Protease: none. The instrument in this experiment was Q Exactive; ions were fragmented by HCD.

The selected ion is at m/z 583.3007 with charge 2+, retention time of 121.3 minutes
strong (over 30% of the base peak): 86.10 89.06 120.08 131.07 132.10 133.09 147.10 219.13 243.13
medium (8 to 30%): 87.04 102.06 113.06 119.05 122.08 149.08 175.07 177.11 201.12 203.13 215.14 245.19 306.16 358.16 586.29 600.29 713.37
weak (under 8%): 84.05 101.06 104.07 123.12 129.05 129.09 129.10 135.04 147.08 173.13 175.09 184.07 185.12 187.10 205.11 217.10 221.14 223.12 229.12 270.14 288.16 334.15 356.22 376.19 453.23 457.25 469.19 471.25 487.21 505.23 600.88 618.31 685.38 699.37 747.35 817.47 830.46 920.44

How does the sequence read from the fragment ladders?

Precursor m/z 583.3007, charge 2+, neutral mass 1164.587 Da.

With water plus a proton (19.018) as the starting point, the y ladder from the C-terminus reads:
y1 132.10: +113.08 = L/I
y2 219.13: +87.03 = S
y3 306.16: +87.03 = S
y4 453.23: +147.07 = F
The last y ion falls 712.36 short of MH+, which corresponds to a gap that this step does not resolve

From the N-terminus, the b series, with one proton (1.007) as its origin:
b2 243.13: +242.12 = a gap, perhaps E + L/I, or K + N
b3 356.22: +113.09 = L/I
b5 600.29: +244.07 = a gap, perhaps D + E, or M(+15.99) + P
b6 713.37: +113.08 = L/I

From these steps alone: (242.12 Da)L(244.07 Da)LFSSL. Leu and Ile weigh the same, so both are written L.

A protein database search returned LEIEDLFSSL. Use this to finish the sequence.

- LE: calculated 242.127, observed 242.12
- ED: calculated 244.070, observed 244.07
Total: 1164.591 Da calculated, 1164.587 Da from the precursor.

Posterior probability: 0.99
Annotation: 132.10 y(1), 219.13 y(2), 306.16 y(3), 453.23 y(4), 243.13 b(2), 356.22 b(3), 600.29 b(5), 713.37 b(6), 201.12 y(2)-H2O, 288.16 y(3)-H2O, 215.14 a(2), 685.38 a(6), 147.08 internal SS-CO, 175.07 internal SS, 229.12 internal DL, 358.16 internal IED, 376.19 internal DLF, 471.25 internal IEDL, 487.21 internal EIED, 505.23 internal EDLF, 84.05 imm(E-H2O), 86.10 imm(L/I), 102.06 imm(E), 120.08 imm(F)